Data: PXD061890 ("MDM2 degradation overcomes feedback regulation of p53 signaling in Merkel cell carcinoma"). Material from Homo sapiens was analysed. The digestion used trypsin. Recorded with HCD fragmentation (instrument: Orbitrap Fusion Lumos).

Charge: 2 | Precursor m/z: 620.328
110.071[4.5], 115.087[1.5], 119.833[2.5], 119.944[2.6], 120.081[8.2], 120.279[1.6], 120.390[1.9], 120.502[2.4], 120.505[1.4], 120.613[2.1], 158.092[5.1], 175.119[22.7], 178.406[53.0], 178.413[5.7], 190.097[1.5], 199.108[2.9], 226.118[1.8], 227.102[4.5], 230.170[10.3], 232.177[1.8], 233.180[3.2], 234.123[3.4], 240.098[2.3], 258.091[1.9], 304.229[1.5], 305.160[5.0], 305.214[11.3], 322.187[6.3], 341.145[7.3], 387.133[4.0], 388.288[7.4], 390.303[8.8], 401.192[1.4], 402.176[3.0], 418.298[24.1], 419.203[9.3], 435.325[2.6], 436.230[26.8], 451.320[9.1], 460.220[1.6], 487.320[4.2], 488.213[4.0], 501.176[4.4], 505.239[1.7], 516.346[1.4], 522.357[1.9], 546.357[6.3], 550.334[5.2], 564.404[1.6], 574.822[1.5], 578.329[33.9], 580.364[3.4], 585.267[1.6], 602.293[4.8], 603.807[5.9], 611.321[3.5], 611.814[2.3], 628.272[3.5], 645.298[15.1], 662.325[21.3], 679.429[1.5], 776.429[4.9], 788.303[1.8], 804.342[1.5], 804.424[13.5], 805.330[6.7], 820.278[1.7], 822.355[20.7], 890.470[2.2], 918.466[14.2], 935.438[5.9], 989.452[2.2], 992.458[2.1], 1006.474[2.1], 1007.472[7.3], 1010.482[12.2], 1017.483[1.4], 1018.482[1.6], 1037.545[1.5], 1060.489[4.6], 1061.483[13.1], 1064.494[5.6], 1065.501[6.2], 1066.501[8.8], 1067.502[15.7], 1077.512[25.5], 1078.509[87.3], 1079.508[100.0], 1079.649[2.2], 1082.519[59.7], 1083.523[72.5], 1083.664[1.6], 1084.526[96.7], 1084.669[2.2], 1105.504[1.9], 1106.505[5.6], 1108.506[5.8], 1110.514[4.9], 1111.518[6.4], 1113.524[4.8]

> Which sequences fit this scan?
[TMTpro]-LC[Carbamidomethyl]PENFR
Match probability: 98%
Also possible: none

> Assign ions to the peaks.
120.08 (immonium F) | 158.09 (y1-NH3) | 175.12 (y1) | 305.16 (y2-NH3) | 305.21 (cleaved tag) | 322.19 (y2) | 341.15 (int. PEN) | 387.13 (int. C[Carbamidomethyl]PE) | 390.30 (a1) | 418.30 (b1) | 419.20 (y3-NH3) | 436.23 (y3) | 488.21 (int. PENF) | 501.18 (int. C[Carbamidomethyl]PEN) | 550.33 (a2) | 578.33 (b2) | 611.32 (precursor-H2O^2+) | 611.81 (precursor-NH3^2+) | 645.30 (y5-NH3) | 662.33 (y5) | 776.43 (a4) | 804.34 (y6-H2O) | 804.42 (b4) | 805.33 (y6-NH3) | 822.36 (y6) | 890.47 (a5) | 918.47 (b5)

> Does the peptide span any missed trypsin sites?
No missed sites.